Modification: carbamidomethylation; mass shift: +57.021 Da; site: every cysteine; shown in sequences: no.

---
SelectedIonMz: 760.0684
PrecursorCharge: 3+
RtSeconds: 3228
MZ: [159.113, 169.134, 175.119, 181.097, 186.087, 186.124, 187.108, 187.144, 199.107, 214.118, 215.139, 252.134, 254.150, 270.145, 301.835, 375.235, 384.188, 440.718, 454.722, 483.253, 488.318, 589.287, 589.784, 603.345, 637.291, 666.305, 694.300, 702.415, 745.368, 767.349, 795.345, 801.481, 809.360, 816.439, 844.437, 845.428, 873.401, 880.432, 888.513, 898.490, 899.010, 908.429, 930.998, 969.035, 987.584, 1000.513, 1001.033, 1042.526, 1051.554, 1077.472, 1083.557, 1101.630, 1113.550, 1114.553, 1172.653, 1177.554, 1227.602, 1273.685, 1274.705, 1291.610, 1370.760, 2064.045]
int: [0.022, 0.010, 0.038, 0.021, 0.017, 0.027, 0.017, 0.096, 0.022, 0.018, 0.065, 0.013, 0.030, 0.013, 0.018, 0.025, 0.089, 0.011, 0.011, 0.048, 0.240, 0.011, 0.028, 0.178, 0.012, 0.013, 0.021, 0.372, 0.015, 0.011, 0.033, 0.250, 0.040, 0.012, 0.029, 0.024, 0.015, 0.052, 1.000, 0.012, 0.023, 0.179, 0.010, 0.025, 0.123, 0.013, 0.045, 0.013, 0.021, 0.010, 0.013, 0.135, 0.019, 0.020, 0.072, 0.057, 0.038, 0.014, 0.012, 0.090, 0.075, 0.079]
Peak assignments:
int. VS-CO 159.113
y1 175.119
int. PT-H2O 181.097
int. AN 186.087
int. NV-CO 186.124
int. VS 187.108
a2 187.144
int. PT 199.107
int. NV 214.118
b2 215.139
int. PTA-H2O 252.134
b3-H2O 254.150
int. PTA 270.145
y3 375.235
int. PTAN 384.188
b8++ 454.722
int. PTANV 483.253
y4 488.318
b11++ 589.287
y5 603.345
y6 702.415
b7-CH4SO 745.368
y7 801.481
b7 809.360
b8-CH4SO 844.437
a8 880.432
y8 888.513
b8 908.429
y9 987.584
b10-CH4SO 1042.526
y10 1101.630
y11 1172.653
b11 1177.554
b12 1291.610
y13 1370.760
y19 2064.045
Candidate sequences:
- LTGM(+15.99)SM(+15.99)RVPTANVSVVDLTVR [99%]
Modifications: oxidation on M4 and oxidation on M6
Chemical formula: C95H168N28O32S2
Calculated monoisotopic mass: 2277.1821 Da
Cleavages seen: 13 of 20
Order not fixed by the main ion series: L1-T2, G3-R7, P9-T10, T19-V20

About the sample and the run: Sample from Sordaria macrospora. Experimental condition: strain: R19027 (wild type); genotype: wild type; genome: PRJNA391581; material: mycelium; time: 7 days; medium: BMM liquid medium; method: trypsin digestion, pH 8. Enzyme used for proteolysis: trypsin.